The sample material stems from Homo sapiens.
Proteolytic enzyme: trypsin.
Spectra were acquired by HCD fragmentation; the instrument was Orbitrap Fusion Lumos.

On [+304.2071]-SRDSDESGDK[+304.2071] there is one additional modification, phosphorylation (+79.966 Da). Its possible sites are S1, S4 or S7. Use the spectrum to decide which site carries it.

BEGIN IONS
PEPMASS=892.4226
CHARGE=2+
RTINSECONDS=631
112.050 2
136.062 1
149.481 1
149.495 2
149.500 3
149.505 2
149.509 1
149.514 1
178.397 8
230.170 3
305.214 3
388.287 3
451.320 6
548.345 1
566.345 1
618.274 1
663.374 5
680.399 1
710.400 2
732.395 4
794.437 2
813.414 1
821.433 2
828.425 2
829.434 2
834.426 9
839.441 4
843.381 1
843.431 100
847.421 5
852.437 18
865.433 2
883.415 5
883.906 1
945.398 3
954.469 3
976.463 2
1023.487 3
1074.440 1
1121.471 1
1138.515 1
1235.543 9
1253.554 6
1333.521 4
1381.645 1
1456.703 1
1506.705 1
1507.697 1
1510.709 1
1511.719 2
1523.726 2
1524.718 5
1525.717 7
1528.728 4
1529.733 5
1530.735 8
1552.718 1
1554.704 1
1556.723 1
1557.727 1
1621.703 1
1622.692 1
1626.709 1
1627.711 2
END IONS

The modification sits at S4, so the peptide is [+304.2071]-SRDS[+79.9663]DESGDK[+304.2071]. When tested against b3 at 663.374 and y7 at 1121.471, the placement at S4 holds and the placement at S1 does not. What is seen for y5 at 839.441, b5 at 945.398 and y6 at 954.469 fits S4 and does not fit S7.

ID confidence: 0.99
Fragment assignments:
451.320: y1
566.345: y2
710.400: y4
839.441: y5
954.469: y6
1121.471: y7
548.345: b2
663.374: b3
945.398: b5
1074.440: b6
1333.521: b9
821.433: y5-18
1023.487: y7-98
1138.515: y8-98
732.395: b4-98
847.421: b5-98
976.463: b6-98
1235.543: b9-98
618.274: b9-98(2+)
843.431: precursor-98(2+)
883.415: precursor-18(2+)
883.906: precursor-17(2+)
305.214: whole tag